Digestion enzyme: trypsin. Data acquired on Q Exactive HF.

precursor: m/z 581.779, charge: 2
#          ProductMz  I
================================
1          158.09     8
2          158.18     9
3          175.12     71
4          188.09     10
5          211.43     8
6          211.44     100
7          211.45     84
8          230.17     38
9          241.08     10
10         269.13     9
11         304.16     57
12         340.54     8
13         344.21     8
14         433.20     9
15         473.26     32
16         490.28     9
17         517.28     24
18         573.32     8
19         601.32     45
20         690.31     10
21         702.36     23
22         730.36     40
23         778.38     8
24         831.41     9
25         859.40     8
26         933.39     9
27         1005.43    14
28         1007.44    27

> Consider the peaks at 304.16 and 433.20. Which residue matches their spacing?
The match is glutamate (E): gap 129.04, residue mass 129.04.

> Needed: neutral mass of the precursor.
The value is 1161.543 Da, the product of (m/z − 1.00728) and 2.

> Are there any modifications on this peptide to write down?
Yes, it bears a TMT 6/10/11-plex tag on the N-terminus.

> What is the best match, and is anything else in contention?
(tmt)-GGEQEEER
ID confidence: 99%
Alternatives: none in contention

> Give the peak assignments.
y1 175.12, y2 304.16, y3 433.20, y5 690.31, b2 344.21, b3 473.26, b4 601.32, b5 730.36, b6 859.40, y1-NH3 158.09, a4 573.32, a5 702.36, a6 831.41, tag ion 230.17

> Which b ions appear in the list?
b2, b3, b4, b5 and b6.

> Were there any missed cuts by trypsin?
Missed sites: 0.

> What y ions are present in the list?
y1, y2, y3 and y5.

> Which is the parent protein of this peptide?
Nuclear migration protein nudC (Nudc, O35685), residues 2 to 9.